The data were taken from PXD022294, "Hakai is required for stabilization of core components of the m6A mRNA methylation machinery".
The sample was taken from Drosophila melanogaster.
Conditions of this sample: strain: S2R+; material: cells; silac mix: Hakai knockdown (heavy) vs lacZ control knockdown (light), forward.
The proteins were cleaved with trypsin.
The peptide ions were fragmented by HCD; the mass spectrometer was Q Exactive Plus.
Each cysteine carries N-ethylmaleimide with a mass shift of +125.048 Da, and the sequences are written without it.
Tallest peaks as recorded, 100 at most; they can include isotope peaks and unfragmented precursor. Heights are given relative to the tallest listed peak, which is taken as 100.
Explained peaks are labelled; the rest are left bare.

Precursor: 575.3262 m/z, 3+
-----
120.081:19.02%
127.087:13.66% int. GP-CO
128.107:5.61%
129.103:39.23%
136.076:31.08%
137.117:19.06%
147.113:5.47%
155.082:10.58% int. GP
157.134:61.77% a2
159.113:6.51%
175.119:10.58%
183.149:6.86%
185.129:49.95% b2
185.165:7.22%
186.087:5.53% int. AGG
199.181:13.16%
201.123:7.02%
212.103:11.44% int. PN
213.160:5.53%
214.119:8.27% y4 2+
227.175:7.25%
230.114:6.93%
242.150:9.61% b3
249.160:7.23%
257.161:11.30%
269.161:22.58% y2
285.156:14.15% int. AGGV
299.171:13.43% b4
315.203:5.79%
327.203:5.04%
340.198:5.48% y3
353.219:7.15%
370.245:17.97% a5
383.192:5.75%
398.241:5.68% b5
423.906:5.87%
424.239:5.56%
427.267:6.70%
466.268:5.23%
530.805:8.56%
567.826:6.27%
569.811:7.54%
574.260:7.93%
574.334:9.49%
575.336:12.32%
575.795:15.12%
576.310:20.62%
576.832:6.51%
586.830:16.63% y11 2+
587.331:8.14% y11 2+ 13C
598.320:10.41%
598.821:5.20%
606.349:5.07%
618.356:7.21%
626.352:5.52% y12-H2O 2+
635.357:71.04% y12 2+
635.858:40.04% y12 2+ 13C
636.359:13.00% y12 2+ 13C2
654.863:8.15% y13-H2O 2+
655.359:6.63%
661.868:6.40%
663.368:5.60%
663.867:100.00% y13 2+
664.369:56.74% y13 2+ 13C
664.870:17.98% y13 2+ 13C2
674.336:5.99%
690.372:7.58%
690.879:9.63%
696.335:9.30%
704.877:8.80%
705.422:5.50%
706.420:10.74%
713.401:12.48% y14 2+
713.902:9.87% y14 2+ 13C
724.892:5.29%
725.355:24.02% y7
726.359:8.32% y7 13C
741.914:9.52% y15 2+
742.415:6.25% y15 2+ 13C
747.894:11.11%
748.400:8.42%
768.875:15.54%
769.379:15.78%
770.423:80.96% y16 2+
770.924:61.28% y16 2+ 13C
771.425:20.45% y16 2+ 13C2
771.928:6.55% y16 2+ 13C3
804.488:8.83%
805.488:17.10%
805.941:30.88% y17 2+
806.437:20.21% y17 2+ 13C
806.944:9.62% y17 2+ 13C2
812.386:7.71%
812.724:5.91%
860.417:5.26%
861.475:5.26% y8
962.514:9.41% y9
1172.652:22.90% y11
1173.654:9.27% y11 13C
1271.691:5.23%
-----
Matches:
  LAGGVGPPLTK[Label:13C(6)15N(2)]PNSSAHL | confident, 99%
Modifications: a heavy SILAC label on K11
Formula: C70[13C]6H126N20[15N]2O23
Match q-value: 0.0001
Protein: Phosphoacetylglucosamine mutase (nst, Q9VTZ4)
Species: Drosophila melanogaster